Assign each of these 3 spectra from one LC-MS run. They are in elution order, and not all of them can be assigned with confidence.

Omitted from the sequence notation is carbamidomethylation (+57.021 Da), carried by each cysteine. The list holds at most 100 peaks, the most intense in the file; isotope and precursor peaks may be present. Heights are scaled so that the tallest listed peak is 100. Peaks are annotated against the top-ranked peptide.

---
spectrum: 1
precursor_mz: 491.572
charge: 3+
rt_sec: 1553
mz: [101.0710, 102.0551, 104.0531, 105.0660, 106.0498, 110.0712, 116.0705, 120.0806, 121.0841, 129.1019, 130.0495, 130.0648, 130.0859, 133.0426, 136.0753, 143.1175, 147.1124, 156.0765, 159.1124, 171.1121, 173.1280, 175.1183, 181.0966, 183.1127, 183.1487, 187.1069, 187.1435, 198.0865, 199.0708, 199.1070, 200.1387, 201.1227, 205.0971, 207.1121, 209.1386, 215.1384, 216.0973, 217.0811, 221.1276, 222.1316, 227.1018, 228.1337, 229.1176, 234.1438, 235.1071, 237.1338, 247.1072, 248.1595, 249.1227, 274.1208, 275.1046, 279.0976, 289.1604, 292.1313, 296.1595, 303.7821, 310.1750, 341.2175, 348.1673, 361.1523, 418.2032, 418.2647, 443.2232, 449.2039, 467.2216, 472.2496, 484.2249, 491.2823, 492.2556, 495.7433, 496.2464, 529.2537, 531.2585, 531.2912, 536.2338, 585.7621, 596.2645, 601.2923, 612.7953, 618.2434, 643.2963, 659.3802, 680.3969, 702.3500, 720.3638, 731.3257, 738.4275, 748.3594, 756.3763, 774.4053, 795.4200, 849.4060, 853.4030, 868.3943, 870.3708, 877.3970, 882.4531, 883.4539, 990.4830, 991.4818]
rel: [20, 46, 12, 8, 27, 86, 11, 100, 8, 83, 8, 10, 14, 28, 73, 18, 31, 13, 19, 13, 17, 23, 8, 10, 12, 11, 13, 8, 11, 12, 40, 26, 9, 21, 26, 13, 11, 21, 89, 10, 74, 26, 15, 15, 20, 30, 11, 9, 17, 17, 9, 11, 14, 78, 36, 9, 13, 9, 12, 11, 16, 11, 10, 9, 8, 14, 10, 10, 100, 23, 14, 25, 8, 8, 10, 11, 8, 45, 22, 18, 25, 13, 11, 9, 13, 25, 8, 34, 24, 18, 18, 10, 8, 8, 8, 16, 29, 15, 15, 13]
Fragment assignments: [(102.0551, "immonium E"), (120.0806, "immonium F"), (121.0841, "immonium F M+1"), (136.0753, "immonium Y"), (175.1183, "y1"), (221.1276, "a2"), (222.1316, "a2 M+1"), (249.1227, "b2"), (289.1604, "y2"), (418.2032, "y3"), (443.2232, "y7-18^2"), (495.7433, "y8^2"), (496.2464, "y8^2 M+1"), (531.2585, "y9^2"), (531.2912, "y4"), (612.7953, "y10^2"), (659.3802, "y5"), (774.4053, "y6"), (990.4830, "y8"), (991.4818, "y8 M+1")]
Proposed peptides:
1) TFYASEDKLENR (confidence 99%)
Theoretical neutral mass: 1471.6943 Da
Cleavages seen: 9 of 11
Termini: one end was not made by the enzyme

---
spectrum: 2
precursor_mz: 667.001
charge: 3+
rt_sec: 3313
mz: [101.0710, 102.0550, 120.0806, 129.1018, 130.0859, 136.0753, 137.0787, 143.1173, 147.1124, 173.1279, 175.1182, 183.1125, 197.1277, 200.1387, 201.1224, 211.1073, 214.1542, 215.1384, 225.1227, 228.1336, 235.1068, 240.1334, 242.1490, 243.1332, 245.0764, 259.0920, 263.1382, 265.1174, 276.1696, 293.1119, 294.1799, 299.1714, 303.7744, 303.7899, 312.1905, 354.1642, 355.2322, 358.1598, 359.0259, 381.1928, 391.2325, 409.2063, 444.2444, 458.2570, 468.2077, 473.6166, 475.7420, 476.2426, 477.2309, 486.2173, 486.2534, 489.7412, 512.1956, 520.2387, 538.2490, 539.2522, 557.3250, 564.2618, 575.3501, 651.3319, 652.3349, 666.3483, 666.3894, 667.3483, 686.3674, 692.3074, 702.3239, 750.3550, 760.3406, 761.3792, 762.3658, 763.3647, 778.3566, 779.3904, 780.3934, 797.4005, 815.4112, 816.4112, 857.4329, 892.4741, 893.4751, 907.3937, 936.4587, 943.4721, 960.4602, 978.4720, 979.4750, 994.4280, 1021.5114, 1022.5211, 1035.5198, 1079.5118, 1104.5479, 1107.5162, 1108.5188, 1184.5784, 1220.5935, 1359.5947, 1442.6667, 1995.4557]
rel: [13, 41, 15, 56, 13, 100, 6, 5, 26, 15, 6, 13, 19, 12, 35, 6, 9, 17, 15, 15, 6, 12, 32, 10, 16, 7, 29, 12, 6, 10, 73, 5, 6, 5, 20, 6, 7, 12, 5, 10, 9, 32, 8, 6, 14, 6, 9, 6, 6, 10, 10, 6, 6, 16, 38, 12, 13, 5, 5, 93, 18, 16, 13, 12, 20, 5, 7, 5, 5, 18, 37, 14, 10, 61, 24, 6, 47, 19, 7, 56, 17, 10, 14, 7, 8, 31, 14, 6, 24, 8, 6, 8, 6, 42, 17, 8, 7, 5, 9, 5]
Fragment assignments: none made
Proposed peptides: no peptide assigned

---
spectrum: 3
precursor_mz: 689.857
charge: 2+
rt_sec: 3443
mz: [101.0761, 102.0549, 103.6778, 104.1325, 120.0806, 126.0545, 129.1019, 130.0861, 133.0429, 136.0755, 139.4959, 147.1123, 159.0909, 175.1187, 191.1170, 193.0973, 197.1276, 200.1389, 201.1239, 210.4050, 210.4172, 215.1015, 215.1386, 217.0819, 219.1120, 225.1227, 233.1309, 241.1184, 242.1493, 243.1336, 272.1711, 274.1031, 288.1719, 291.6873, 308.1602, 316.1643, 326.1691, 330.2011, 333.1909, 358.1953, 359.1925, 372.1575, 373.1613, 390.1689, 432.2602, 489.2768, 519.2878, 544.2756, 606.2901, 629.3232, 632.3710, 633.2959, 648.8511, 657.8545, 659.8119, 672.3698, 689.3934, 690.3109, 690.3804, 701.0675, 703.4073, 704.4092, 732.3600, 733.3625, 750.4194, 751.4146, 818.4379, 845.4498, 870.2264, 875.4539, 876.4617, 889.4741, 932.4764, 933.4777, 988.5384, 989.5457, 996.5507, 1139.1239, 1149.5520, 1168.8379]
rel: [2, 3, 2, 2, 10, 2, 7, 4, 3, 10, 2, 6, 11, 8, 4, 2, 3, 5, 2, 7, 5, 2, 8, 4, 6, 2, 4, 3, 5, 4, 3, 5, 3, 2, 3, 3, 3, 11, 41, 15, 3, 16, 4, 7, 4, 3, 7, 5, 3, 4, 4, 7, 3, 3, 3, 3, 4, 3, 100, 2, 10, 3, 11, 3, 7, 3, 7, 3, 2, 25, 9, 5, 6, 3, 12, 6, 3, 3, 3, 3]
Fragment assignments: [(102.0549, "a1"), (175.1187, "y1"), (215.1386, "a2"), (225.1227, "b2-18"), (243.1336, "b2"), (326.1691, "b3-64"), (372.1575, "b3-18"), (373.1613, "b3-18 M+1"), (390.1689, "b3"), (432.2602, "y4"), (519.2878, "y5"), (632.3710, "y6"), (703.4073, "y7"), (704.4092, "y7 M+1"), (818.4379, "y8"), (875.4539, "y9"), (876.4617, "y9 M+1"), (988.5384, "y10"), (989.5457, "y10 M+1")]
Proposed peptides:
1) ELM(+15.99)LGDALSAVSR isolated at M+1 (confidence 99%)
Theoretical neutral mass: 1376.6970 Da
Cleavages seen: 9 of 12

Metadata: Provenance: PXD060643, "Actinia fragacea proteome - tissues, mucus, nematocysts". The biological material was derived from Actinia fragacea. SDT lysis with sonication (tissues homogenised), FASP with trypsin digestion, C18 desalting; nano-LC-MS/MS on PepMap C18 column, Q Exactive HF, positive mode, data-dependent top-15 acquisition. The sample: extract: SDT buffer protein extract, trypsin digest. Enzyme: trypsin. Fragmentation: HCD; instrument: Q Exactive HF.